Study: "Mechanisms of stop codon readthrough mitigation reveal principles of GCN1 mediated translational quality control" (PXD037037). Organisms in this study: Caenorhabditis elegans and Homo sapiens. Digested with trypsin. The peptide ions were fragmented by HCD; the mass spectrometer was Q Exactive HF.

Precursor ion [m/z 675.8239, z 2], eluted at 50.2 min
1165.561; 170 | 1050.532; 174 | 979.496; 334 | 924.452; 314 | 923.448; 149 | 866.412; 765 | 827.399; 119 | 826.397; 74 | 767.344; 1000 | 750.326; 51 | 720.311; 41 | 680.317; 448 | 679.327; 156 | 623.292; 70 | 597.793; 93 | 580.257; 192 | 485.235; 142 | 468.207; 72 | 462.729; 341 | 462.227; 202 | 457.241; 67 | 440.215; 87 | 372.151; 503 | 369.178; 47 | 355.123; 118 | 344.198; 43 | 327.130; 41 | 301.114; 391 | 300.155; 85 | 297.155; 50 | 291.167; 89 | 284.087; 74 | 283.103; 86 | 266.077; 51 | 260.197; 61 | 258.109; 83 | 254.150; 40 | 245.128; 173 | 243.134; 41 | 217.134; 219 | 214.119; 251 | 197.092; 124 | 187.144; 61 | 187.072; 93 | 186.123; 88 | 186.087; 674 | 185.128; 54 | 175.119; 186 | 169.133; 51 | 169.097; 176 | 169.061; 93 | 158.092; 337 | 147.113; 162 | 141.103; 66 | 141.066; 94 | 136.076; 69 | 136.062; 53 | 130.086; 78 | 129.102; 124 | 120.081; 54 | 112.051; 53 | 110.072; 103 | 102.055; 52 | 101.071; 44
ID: NADALVSGGNNYR [99%]
Mods: none; Chemical formula: C55H87N19O21; Intensity explained: 59%; Bond coverage: 8 of 12; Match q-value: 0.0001; Organism: Caenorhabditis elegans; Order not shown by the fragments: N1-A2, G9-Y12
Explained peaks:
- imm. Y, 136.076
- a2+, 158.092
- b2-NH3+, 169.061
- y1+, 175.119
- internal-AL, 185.128
- b2+, 186.087
- internal-AD, 187.072
- internal-ADA, 258.109
- b3-H2O+, 283.103
- b3-NH3+, 284.087
- internal-DAL, 300.155
- b3+, 301.114
- b4-NH3+, 355.123
- b4+, 372.151
- a5+, 457.241
- b5-NH3+, 468.207
- b5+, 485.235
- y5+, 623.292
- y6+, 680.317
- y7+, 767.344
- y8+, 866.412
- y9+, 979.496
- y10+, 1050.532
- y11+, 1165.561